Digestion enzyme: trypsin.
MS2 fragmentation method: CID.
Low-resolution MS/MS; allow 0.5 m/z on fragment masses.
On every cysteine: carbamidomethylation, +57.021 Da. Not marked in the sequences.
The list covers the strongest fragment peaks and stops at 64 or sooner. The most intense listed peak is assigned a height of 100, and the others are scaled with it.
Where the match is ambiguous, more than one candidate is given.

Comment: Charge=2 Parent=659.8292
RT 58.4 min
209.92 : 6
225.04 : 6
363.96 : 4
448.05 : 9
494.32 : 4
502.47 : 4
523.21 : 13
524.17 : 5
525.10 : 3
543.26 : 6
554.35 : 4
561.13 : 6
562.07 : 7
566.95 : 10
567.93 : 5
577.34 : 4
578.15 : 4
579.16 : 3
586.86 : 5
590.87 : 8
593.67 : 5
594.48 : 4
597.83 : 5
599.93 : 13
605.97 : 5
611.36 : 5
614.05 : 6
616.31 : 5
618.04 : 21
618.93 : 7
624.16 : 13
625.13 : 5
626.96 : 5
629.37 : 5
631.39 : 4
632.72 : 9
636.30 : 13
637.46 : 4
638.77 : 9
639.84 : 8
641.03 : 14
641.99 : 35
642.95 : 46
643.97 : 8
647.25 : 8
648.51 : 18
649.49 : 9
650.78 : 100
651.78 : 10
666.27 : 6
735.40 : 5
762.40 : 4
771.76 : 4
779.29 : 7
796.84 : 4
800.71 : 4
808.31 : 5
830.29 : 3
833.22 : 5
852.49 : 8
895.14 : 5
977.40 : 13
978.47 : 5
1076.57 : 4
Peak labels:
ion	m/z
y(4)	523.21
y(5)	636.30
y(6)	735.40
y(9)	977.40
y(10)	1076.57
y(3)-H2O	448.05
b(2)-H2O	225.04
b(7)-NH3	666.27
prec-H2O^2	650.78
y(4)+i	524.17
y(5)+i	637.46
y(9)+i	978.47
Sequences that fit:
  QNVGGQVLGYFH (confidence 0.90)
Modifications: none
Theoretical neutral mass: 1317.6466 Da
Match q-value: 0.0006
Measured neutral mass: 1317.644 Da
Residues whose order the peaks leave open: Q1-N2, G4-Q6, G9-H12